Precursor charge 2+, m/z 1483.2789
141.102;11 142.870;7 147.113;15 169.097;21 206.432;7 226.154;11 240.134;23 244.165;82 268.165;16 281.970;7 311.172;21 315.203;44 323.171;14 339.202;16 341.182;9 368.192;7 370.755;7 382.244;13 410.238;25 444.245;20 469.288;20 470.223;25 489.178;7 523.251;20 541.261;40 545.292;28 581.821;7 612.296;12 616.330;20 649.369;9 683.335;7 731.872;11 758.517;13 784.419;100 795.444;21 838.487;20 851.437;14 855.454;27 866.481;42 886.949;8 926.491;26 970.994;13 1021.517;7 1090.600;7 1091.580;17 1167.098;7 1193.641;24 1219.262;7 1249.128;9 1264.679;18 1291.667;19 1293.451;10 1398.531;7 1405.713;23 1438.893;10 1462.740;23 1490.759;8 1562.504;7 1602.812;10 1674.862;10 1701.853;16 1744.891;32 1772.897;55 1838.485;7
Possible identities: {"ALQRPSAAAPQAENGPAAAPAVAAPAATEAPK": "99%"}
Modifications: none
Elemental formula: C128H209N39O42
Cleavages seen: 19 of 31
Order not fixed by the main ion series: A1-R4, P5-A8, P10-Q11, A12-E13, P16-A18, P20-A21, P25-A26
Matched peaks: {"147.113": "y1", "244.165": "y2", "315.203": "y3", "444.245": "y4", "545.292": "y5", "616.330": "y6", "784.419": "y8", "855.454": "y9", "926.491": "y10", "1193.641": "y13", "1264.679": "y14", "1674.862": "y19", "1249.128": "y28^2", "469.288": "b4", "795.444": "b8", "866.481": "b9", "1091.580": "b11", "1291.667": "b13", "1405.713": "b14", "1462.740": "b15", "1701.853": "b18", "851.437": "b18^2", "1772.897": "b19", "886.949": "b19^2", "970.994": "b21^2", "226.154": "y2-18", "1167.098": "b26-17^2", "838.487": "a9", "141.102": "internal-AP-28", "169.097": "internal-AP", "240.134": "internal-AAP", "268.165": "internal-PAV", "311.172": "internal-AAAP", "339.202": "internal-APAV", "341.182": "internal-PAAT", "368.192": "internal-AAPQ", "410.238": "internal-PAVAA", "470.223": "internal-PAATE", "541.261": "internal-PAATEA"}

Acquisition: Organism of origin: Homo sapiens. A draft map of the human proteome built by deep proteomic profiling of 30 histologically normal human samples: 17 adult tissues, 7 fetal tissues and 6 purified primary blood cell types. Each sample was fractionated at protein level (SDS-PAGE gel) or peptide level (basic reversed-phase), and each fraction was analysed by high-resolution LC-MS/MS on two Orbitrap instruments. Sample details: clinical group: histologically normal; time: fetal; material: testis; extract: basic reversed-phase peptide fractionation; method: basic reversed-phase fractionation, LTQ Orbitrap Elite; fraction: 22. Peptides were produced with trypsin as the protease. Method used for fragmentation: HCD.